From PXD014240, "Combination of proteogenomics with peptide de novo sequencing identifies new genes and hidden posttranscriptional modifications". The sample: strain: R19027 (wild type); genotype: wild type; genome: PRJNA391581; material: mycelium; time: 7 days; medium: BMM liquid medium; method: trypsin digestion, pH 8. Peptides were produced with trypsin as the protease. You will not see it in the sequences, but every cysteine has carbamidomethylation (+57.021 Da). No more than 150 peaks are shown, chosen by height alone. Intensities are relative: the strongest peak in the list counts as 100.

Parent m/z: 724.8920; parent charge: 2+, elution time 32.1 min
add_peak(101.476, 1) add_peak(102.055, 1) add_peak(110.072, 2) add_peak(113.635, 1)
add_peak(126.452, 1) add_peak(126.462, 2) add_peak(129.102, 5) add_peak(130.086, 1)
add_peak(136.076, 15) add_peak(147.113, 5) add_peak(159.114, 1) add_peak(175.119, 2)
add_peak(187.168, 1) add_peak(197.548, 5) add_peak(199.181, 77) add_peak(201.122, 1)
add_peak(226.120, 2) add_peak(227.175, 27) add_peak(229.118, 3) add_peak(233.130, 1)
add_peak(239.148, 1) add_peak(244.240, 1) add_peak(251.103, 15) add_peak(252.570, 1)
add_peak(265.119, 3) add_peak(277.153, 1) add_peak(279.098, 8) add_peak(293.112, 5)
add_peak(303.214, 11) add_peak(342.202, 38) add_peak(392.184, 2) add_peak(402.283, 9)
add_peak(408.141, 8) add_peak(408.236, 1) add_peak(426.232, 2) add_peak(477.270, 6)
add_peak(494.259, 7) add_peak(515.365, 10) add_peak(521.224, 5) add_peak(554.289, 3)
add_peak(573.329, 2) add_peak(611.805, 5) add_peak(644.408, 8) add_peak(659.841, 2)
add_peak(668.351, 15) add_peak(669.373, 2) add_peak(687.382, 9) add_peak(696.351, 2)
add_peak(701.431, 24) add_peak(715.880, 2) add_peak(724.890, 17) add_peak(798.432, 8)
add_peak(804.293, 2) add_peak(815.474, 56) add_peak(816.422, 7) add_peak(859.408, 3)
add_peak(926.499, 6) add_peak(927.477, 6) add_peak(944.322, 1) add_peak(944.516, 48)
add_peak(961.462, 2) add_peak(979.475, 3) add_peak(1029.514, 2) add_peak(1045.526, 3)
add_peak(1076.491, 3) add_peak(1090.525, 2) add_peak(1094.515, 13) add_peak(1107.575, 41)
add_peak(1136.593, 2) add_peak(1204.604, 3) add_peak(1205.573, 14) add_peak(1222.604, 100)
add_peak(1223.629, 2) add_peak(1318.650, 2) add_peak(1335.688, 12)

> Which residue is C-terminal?
K = lysine.

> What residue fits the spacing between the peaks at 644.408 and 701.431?
The step is 57.023; glycine (G) has residue mass 57.021 and matches it.

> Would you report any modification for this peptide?
No, none.

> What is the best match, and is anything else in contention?
ILDYENGEIVRK
Confidence: confident

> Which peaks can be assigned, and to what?
147.113 [y1] | 303.214 [y2] | 402.283 [y3] | 515.365 [y4] | 644.408 [y5] | 701.431 [y6] | 815.474 [y7] | 408.236 [y7^2] | 944.516 [y8] | 1107.575 [y9] | 554.289 [y9^2] | 1222.604 [y10] | 611.805 [y10^2] | 1335.688 [y11] | 668.351 [y11^2] | 227.175 [b2] | 342.202 [b3] | 129.102 [y1-H2O] | 130.086 [y1-NH3] | 926.499 [y8-H2O] | 1204.604 [y10-H2O] | 1205.573 [y10-NH3] | 659.841 [y11-NH3^2] | 199.181 [a2] | 715.880 [prec-H2O^2] | 724.890 [prec^2] | 201.122 [int. LD-CO] | 229.118 [int. LD] | 251.103 [int. DY-CO] | 265.119 [int. YE-CO] | 279.098 [int. DY] | 293.112 [int. YE] | 392.184 [int. LDY] | 408.141 [int. DYE] | 521.224 [int. LDYE] | 102.055 [immonium E] | 136.076 [immonium Y]